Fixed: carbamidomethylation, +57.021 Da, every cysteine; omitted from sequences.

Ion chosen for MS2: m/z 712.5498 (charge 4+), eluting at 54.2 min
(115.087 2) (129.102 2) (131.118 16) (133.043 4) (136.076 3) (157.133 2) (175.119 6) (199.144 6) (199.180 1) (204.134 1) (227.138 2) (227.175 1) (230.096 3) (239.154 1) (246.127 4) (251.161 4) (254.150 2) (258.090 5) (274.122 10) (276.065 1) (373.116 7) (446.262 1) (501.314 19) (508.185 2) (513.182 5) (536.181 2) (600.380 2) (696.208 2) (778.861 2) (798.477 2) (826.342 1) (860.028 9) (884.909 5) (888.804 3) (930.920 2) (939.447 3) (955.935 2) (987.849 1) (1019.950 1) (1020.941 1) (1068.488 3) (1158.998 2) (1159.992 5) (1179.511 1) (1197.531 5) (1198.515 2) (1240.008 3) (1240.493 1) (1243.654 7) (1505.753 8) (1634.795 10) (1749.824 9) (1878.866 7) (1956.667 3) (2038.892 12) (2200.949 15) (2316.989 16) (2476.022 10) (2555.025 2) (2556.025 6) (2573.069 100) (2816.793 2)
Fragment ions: 175.12 [y(1)+ +R], 501.31 [y(4)+ +PTK], 251.16 [y(4)++], 600.38 [y(5)+ +V], 798.48 [y(7)+ +PT], 1243.65 [y(10)+ +REC], 1505.75 [y(12)+ +FD], 1634.80 [y(13)+ +E], 1749.82 [y(14)+ +D], 1878.87 [y(15)+ +E], 2038.89 [y(16)+ +C], 1019.95 [y(16)++], 2316.99 [y(18)+ +DY], 1159.00 [y(18)++], 826.34 [y(19)+++ +C], 274.12 [b(2)+ +LC], 246.13 [a(2)+], 373.12 [PCD internal], 536.18 [PCDY internal], 696.21 [PCDYC internal], 133.04 [immonium C(cam)], 136.08 [immonium Y]
Assignment: LCPCDYCEDEFDRECPTVPTKR
Assignment confidence: 0.99
Molecular formula: C117H179N33O42S4; Error: -2.4 ppm; Intensity explained: 36%; Cleavages seen: 13 of 21; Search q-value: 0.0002; Precursor neutral mass: 2846.170 Da; Residues the ladder does not order: L1-C2, D5-Y6, F11-D12, R13-C15, P16-T17, P19-K21

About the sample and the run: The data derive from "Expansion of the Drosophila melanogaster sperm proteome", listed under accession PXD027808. Taxon: Drosophila melanogaster. Sample conditions: strain: w1118; material: sperm from seminal vesicles; time: 7 days old; medium: cornmeal medium. Digestion of the proteins employed trypsin. Acquisition was done on Q Exactive.